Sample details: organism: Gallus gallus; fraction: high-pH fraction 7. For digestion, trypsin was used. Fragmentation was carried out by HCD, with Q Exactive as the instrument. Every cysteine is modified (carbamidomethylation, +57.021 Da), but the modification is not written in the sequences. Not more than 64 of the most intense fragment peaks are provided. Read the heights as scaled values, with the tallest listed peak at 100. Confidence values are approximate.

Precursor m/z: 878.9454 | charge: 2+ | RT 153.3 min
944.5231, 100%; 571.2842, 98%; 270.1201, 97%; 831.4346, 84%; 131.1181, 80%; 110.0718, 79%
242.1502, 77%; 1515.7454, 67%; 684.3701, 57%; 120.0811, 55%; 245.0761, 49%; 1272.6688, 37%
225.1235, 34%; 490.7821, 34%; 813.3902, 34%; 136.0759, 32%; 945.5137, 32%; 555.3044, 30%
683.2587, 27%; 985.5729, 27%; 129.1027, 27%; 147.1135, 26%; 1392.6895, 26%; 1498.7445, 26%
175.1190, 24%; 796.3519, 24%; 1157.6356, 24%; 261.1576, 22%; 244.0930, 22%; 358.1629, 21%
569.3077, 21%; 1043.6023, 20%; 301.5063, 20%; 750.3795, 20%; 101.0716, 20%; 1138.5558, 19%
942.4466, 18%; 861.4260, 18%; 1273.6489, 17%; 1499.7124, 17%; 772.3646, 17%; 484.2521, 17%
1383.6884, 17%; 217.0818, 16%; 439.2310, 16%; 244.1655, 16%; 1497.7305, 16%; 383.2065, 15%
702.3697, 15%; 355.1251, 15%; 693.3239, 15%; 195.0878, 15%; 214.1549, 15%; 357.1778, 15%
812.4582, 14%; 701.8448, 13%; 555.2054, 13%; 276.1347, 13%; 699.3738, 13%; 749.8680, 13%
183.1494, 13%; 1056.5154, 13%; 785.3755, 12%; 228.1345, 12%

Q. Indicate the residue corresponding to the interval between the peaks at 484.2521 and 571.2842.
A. That is a gap of 87.0321, so it matches serine (S) (residue mass 87.0320).

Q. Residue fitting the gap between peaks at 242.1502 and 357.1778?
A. The difference is 115.0276, which corresponds to aspartate (D), residue mass 115.0269.

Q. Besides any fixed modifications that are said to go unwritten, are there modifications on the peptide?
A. No modifications to list.

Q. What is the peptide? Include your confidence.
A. LQDQDNVLFISTLHGG
Certainty: 99%

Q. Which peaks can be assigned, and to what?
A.
ion	m/z
y3	270.1201
y4	383.2065
y5	484.2521
y6	571.2842
y7	684.3701
y8	831.4346
y9	944.5231
y10	1043.6023
y11	1157.6356
y12	1272.6688
y14	1515.7454
b2	242.1502
b3	357.1778
b11	1273.6489
y13-NH3	1383.6884
y14-H2O	1497.7305
y14-NH3²⁺	749.8680
b2-NH3	225.1235
b7-NH3	796.3519
b9-NH3	1056.5154
a2	214.1549
int(HG)	195.0878
int(QD)	244.0930
int(STLH)	439.2310
imm. Q	101.0716
imm. H	110.0718
imm. F	120.0811
y14-H2O+i	1498.7445